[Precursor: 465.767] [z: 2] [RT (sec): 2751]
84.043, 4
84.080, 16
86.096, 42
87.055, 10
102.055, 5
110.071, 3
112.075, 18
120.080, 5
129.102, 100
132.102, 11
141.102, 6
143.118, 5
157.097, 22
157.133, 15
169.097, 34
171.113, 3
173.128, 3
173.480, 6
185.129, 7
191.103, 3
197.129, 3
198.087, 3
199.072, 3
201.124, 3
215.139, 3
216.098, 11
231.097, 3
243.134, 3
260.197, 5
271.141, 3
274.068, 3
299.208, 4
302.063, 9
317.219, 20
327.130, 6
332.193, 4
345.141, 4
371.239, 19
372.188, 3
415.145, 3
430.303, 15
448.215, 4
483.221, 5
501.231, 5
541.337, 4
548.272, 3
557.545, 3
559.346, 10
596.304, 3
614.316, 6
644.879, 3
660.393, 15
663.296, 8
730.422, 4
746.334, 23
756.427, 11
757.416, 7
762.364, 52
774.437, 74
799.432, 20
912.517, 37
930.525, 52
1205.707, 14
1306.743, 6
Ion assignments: imm E-H2O at 84.043, imm K-NH3 at 84.080, imm L/I at 86.096, imm N at 87.055, imm E at 102.055, a2 at 129.102, y1 at 132.102, internal-IG-CO at 143.118, b2 at 157.097, internal-IG at 171.113, internal-NT-H2O at 198.087, internal-EI-CO at 215.139, internal-NT at 216.098, internal-TE at 231.097, internal-EI at 243.134, y2 at 260.197, b3 at 271.141, y3-H2O at 299.208, y3 at 317.219, internal-NTE-H2O at 327.130, internal-NTE at 345.141, b4 at 372.188, y4 at 430.303, b5-H2O at 483.221, b5 at 501.231, y5-H2O at 541.337, y5 at 559.346, b6-H2O at 596.304, b6 at 614.316, y6 at 660.393, y7-H2O at 756.427, y7-NH3 at 757.416, y7 at 774.437, b8 at 799.432, prec at 930.525
Match: GVNTEIGKI (prob. 0.99)
Intensity explained: 63%
Cleavages seen: 7 of 8
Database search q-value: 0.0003
From protein: Sarcoplasmic/endoplasmic reticulum calcium ATPase 2 (ATP2A2, P16615)
Location: 227-235
Taxon: Homo sapiens
Residues the ladder does not order: G1-V2

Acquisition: Sampled organism(s): Homo sapiens. Experimental condition: run type: fraction series; strain: SK-N-MC expressing HLA-A*02:01; material: cells; health: Ewing sarcoma; treatment: untreated; extract: HLA class I peptides (bb7.2 immunoprecipitation); fraction: 7. Protease treatment was omitted before the peptides were measured. Spectra were acquired on Orbitrap Fusion.